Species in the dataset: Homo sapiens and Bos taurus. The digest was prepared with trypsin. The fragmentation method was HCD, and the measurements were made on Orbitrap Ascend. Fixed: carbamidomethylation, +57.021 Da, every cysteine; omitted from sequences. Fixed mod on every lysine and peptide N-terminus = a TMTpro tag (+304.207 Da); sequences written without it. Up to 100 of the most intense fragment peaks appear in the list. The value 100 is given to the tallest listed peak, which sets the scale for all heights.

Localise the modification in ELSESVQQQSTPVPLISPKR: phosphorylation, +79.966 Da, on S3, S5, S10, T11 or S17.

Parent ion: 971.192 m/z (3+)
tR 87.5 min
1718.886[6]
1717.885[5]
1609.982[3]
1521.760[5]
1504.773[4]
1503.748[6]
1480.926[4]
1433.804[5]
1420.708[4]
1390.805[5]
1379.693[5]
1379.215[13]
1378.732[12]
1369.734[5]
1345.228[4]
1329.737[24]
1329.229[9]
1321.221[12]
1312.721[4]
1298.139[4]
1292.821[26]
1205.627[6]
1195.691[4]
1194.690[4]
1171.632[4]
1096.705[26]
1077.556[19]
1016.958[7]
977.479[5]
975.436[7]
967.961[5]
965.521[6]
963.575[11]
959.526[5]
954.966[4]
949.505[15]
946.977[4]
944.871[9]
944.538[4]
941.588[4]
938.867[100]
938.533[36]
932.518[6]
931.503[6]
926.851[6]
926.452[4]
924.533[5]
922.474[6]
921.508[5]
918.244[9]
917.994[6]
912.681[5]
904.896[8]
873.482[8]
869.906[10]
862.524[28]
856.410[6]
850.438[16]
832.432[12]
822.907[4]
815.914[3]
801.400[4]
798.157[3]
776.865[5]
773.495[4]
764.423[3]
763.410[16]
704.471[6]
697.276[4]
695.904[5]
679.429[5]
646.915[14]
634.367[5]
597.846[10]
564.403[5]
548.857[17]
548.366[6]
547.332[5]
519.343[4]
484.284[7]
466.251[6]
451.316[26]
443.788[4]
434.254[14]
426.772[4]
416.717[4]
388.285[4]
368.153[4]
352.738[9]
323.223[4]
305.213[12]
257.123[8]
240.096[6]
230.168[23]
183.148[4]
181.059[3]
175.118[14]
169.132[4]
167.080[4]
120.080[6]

y7^2 at 597.846, b11 at 1521.760 and b13 at 1717.885 will fit S17 but will not fit T11. Compatible with y7^2 at 597.846, b11 at 1521.760 and b13 at 1717.885: S17. Not compatible: S10. What is seen for b5 at 850.438, b6 at 949.505 and b7 at 1077.556 fits S17 and does not fit S5. It sits on S17: ELSESVQQQSTPVPLIS(ph)PKR.

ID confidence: confident, 99%
Peaks accounted for:
  175.118 y1
  704.471 y3
  352.738 y3^2
  1194.690 y7
  597.846 y7^2
  1390.805 y9
  695.904 y9^2
  917.994 y13^2
  434.254 b1
  547.332 b2
  634.367 b3
  763.410 b4
  850.438 b5
  949.505 b6
  1077.556 b7
  1205.627 b8
  1420.708 b10
  1521.760 b11
  1717.885 b13
  773.495 y4-H3PO4
  443.788 y5-H3PO4^2
  1096.705 y7-H3PO4
  548.857 y7-H3PO4^2
  1292.821 y9-H3PO4
  646.915 y9-H3PO4^2
  1480.926 y11-H3PO4
  832.432 b5-H2O
  931.503 b6-H2O
  1503.748 b11-H2O
  519.343 a2
  921.508 a6
  938.533 prec-H3PO4^3
  965.521 prec-NH3^3
  305.213 whole tag
  938.867 prec-H3PO4^3 iso1
  1195.691 y7 iso1
  1718.886 b13 iso1